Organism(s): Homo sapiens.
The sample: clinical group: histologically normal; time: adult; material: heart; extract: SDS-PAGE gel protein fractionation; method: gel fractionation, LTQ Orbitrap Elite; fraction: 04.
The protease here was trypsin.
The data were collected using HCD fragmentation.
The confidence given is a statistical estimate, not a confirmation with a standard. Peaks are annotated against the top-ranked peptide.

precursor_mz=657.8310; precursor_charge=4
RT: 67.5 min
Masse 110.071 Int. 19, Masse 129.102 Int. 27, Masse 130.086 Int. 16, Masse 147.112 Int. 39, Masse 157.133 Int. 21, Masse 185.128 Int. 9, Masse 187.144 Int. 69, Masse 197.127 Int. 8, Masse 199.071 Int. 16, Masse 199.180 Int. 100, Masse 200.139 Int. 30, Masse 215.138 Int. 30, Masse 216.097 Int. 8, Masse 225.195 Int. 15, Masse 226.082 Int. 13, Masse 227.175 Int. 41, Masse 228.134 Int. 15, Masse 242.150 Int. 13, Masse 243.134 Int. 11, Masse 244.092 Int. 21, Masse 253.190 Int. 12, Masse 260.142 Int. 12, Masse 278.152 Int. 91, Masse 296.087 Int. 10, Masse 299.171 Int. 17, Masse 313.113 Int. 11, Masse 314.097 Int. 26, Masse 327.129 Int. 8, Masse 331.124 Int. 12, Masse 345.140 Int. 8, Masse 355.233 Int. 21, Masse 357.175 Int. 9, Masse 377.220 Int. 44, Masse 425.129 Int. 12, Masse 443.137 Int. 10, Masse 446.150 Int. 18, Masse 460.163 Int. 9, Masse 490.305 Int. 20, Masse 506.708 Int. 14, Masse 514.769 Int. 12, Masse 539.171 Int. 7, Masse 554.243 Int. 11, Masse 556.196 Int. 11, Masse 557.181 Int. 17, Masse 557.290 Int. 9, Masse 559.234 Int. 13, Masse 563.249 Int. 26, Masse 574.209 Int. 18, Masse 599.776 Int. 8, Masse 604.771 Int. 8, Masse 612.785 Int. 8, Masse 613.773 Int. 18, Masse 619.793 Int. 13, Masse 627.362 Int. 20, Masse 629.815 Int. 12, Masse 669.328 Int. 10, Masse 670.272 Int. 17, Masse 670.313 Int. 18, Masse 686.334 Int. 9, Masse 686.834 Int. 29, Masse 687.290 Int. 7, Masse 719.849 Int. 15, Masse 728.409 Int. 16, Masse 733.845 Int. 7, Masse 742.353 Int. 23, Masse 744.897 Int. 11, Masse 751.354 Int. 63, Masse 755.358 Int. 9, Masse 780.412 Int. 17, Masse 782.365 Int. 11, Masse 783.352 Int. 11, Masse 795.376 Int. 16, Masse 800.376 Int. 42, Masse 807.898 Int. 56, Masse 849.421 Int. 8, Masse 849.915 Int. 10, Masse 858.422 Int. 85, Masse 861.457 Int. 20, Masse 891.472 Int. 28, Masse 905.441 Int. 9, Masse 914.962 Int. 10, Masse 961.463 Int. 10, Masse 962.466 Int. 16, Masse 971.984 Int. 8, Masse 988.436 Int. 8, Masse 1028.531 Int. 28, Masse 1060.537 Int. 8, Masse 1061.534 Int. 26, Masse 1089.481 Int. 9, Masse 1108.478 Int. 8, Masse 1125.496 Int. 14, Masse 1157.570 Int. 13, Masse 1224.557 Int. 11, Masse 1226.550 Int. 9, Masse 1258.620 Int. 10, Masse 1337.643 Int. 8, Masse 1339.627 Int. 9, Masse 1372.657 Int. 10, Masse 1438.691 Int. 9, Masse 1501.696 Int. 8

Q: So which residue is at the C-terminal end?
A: K = lysine.

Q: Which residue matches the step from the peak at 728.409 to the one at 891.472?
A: The observed gap, 163.063, agrees with the residue mass of tyrosine (Y), 163.063.

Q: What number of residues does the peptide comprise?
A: 22 residues in total.

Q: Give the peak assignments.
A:
ion	m/z
y1	147.112
y2	278.152
y3	377.220
y4	490.305
y5	627.362
y6	728.409
y7	891.472
y8	1028.531
y8 2+	514.769
y9	1157.570
y10	1258.620
y10 2+	629.815
y11	1372.657
y11 2+	686.834
y12	1501.696
y12 2+	751.354
y13 2+	807.898
y14 2+	858.422
y15 2+	914.962
y16 2+	971.984
b2	227.175
b3	355.233
b5	557.290
b6	686.334
b7	800.376
y1-H2O	129.102
y1-NH3	130.086
y2-H2O	260.142
y12-H2O 2+	742.353
y14-H2O 2+	849.421
y14-NH3 2+	849.915
b7-H2O	782.365
b7-NH3	783.352
a2	199.180
internal IT-CO	187.144
internal IT-H2O	197.127
internal NI-CO	200.139
internal IT	215.138
internal NT	216.097
internal NI	228.134
internal LQ	242.150
internal IE	243.134
internal QN(deam)	244.092
internal QN(deam)S-H2O	313.113
internal ENT-H2O	327.129
internal QN(deam)S	331.124
internal ENT	345.140
internal LQN(deam)	357.175
internal N(deam)SEN	446.150
internal QN(deam)SE	460.163
H immonium	110.071

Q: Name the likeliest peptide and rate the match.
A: LLQN(deam)SENITIENTEHYTHLVMK
Estimated confidence: highly likely, 90%
Not ruled out: LLQ(deam)NSENITIENTEHYTHLVMK, less likely, 5%
These differ only in where the modification sits.

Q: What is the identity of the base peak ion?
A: That peak, m/z 199.180, is a2: the first 2 residues (LL), charge 1+, minus CO.

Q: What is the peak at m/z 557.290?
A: The peak at m/z 557.290 is the ion b5, which here means the first 5 residues (LLQNS), charge 1+.

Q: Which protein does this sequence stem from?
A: Titin (TTN, Q8WZ42), residues 31595 to 31616.